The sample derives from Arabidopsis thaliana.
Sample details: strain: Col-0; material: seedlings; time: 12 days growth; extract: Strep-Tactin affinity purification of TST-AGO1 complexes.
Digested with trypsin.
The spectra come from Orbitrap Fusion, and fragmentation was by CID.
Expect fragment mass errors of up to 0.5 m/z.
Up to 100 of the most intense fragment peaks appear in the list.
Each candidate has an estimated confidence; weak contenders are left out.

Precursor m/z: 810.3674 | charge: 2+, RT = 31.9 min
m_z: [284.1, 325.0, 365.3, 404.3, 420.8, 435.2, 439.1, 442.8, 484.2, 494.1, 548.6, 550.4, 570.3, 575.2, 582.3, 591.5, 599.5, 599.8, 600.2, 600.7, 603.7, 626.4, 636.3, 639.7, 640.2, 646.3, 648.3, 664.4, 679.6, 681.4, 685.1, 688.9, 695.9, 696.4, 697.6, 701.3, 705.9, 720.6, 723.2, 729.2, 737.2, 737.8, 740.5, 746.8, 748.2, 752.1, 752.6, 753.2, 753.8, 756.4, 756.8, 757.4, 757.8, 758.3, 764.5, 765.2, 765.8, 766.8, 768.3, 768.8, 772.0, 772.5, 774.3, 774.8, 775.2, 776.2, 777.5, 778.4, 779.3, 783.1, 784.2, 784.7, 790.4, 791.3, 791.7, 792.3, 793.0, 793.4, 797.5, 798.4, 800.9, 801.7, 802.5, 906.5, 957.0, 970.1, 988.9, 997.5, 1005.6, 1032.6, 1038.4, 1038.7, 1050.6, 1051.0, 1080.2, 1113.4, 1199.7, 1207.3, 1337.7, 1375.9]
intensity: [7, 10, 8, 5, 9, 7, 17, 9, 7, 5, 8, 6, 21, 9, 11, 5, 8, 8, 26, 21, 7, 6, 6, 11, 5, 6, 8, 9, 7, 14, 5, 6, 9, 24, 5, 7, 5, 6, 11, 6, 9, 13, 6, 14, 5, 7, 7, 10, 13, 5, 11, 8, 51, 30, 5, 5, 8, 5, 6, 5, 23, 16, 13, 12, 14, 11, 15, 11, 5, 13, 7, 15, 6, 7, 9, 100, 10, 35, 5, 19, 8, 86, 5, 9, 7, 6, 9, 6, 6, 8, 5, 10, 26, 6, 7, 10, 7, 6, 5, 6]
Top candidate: [Gln->pyro-Glu]-QNVNMGSEINHEHK
Match probability: 0.99
Chemical formula: C66H102N22O24S | Calculated mass: 1618.7158 Da | Precursor error: +2.7 ppm | Share of listed intensity explained: 21% | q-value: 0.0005
Interpreted peaks:
- p-H2O²⁺, 801.7
- y9, 1050.6
- b7-H2O, 696.4
- b5, 570.3
- b4, 439.1
- y6, 777.5
- b3, 325.0
- y7, 906.5
- y5, 664.4
- y9-H2O, 1032.6
- y2, 284.1
- y5-H2O, 646.3
- y4, 550.4
- b7-H2O iso1, 697.6